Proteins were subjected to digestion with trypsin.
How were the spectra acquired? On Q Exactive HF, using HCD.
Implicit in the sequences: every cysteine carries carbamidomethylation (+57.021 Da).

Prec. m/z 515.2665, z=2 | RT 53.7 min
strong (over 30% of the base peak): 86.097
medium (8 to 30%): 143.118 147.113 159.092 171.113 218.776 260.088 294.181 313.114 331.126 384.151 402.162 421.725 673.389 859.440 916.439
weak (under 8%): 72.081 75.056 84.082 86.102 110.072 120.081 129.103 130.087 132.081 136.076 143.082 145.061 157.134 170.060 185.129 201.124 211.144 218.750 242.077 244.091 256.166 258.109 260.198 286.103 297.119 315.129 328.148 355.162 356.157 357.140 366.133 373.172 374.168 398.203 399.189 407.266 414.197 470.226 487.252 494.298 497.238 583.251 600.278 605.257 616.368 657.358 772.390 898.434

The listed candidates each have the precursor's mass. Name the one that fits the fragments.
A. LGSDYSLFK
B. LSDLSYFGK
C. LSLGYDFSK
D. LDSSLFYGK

LGSDYSLFK, option A. The matched b and y ions number 9 for A, 3 for B, 3 for C and 2 for D.

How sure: 0.99
Peak labels: 147.11 = y1, 294.18 = y2, 407.27 = y3, 494.30 = y4, 657.36 = y5, 772.39 = y6, 916.44 = y8, 171.11 = b2, 373.17 = b4, 129.10 = y1-H2O, 130.09 = y1-NH3, 898.43 = y8-H2O, 355.16 = b4-H2O, 605.26 = b6-H2O, 143.12 = a2, 145.06 = internal GS, 201.12 = internal SL, 242.08 = internal GSD-H2O, 260.09 = internal GSD, 84.08 = imm(K-NH3), 86.10 = imm(L/I), 120.08 = imm(F), 136.08 = imm(Y)